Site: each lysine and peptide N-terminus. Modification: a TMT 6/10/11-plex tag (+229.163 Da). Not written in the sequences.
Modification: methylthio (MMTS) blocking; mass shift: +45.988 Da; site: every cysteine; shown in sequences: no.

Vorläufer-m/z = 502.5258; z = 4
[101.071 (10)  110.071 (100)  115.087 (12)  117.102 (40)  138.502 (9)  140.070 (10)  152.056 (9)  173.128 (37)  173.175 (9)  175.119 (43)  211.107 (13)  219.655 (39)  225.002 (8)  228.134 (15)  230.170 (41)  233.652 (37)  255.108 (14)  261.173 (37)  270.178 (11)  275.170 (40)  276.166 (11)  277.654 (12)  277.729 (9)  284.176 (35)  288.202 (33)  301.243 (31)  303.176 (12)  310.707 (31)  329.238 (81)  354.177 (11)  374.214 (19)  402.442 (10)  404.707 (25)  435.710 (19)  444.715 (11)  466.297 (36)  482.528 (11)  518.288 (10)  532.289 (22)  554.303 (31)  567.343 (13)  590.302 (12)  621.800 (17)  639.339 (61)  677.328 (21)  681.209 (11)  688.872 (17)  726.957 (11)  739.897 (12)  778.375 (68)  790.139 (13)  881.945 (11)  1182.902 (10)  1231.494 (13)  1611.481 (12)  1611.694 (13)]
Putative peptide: VHTVVDRPQQPM[Oxidation]AQR (prob. 99%)
PTMs: oxidation on M12 | Formula: C82[13C]4H144N27[15N]O25S | Bonds covered: 7 of 14 | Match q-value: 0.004 | Organism: Oryctolagus cuniculus | Neutral mass: 2006.074 Da | Residues whose order the peaks leave open: D6-M12
Interpreted peaks: 101.07 [Q immonium], 110.07 [H immonium], 175.12 [y1], 230.17 [whole tag], 233.65 [b2^2], 275.17 [b3-H2O^2], 284.18 [b3^2], 301.24 [a1], 303.18 [y2], 329.24 [b1], 354.18 [internal PQQ], 374.21 [y3], 466.30 [b2], 554.30 [y5-CH4SO], 567.34 [b3], 621.80 [y10^2]

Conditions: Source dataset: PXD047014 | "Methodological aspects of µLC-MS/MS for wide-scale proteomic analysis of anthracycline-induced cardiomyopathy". The sample was obtained from Oryctolagus cuniculus. Digestion protease: trypsin. Instrument: Q Exactive (fragmentation by HCD).